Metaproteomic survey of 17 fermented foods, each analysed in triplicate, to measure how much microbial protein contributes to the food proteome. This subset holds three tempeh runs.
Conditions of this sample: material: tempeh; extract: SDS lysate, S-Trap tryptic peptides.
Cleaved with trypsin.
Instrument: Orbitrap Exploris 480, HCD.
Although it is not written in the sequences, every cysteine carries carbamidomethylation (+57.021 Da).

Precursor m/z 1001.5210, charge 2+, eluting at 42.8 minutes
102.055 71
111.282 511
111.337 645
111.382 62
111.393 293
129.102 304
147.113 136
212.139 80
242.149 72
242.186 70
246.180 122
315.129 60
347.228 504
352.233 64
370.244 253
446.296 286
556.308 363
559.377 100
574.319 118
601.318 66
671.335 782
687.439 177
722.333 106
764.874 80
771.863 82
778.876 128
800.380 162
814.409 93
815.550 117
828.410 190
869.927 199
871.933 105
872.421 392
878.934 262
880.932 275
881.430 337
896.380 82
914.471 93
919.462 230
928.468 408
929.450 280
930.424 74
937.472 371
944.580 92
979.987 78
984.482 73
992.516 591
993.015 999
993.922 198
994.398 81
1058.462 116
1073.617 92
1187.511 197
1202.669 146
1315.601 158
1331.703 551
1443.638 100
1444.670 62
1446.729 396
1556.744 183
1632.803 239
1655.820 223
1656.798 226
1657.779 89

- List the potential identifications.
  1. KLQGEN[+0.9840]EEEEKGAIVTVK (confident)

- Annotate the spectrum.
  102.055 (immonium E); 129.102 (y1-H2O); 147.113 (y1); 242.149 (LQ internal); 242.186 (b2); 246.180 (y2); 315.129 (QGE internal); 347.228 (y3); 352.233 (b3-H2O); 370.244 (b3); 446.296 (y4); 556.308 (b5); 559.377 (y5); 671.335 (b6); 687.439 (y7); 722.333 (b13++); 778.876 (b14++); 800.380 (b7); 828.410 (b15++); 869.927 (b16-H2O++); 871.933 (y16-H2O++); 872.421 (y16-NH3++); 878.934 (b16++); 880.932 (y16++); 881.430 (y16++ M+1); 919.462 (b17-H2O++); 928.468 (b17++); 937.472 (y17++); 944.580 (y9); 992.516 (p-H2O++); 993.015 (p-NH3++); 1058.462 (b9); 1073.617 (y10); 1187.511 (b10); 1202.669 (y11); 1315.601 (b11); 1331.703 (y12); 1446.729 (y13); 1556.744 (b14); 1632.803 (y15); 1655.820 (b15)

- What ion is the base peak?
  m/z: 993.015 | Ion: p-NH3++ | Description: the whole peptide after loss of ammonia

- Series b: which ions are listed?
  b2, b3, b5, b6, b7, b9, b10, b11, b13, b14, b15, b16 and b17.